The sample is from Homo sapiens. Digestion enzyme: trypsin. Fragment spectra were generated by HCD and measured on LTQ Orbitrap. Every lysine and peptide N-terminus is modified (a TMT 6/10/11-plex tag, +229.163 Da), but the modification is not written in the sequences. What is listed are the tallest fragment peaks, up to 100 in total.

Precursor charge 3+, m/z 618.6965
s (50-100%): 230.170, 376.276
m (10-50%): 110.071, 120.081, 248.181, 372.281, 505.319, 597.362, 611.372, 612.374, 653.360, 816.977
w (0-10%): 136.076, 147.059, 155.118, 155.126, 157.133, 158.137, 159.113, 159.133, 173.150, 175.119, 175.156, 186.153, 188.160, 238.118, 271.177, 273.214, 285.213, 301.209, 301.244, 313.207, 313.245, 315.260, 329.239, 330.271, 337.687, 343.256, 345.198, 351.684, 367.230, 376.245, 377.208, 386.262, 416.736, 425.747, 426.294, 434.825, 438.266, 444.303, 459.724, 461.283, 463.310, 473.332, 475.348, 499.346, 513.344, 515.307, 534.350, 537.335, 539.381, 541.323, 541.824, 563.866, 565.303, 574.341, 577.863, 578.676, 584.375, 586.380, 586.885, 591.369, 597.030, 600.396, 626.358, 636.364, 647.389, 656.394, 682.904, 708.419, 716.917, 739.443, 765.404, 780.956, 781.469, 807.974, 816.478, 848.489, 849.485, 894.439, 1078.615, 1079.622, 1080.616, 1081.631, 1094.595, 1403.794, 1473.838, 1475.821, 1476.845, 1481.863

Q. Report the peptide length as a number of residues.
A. Peptide length = 9 residues.

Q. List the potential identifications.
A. M[Oxidation]ILKEEMEK (0.99)

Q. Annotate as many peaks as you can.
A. whole tag = 230.17, y(1) = 376.28, b(1) = 377.21, b(2)-CH4SO = 426.29, y(2) = 505.32, b(3)-CH4SO = 539.38, prec-CH4SO 3+ = 597.36, y(6) 2+ = 626.36, y(3) = 636.36, y(7) 2+ = 682.90, y(8) 2+ = 739.44, y(4) = 765.40, y(5) = 894.44

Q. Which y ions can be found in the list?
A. y1, y2, y3, y4, y5, y6, y7 and y8.

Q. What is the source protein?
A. Dematin (DMTN, Q08495), residues 251 to 259.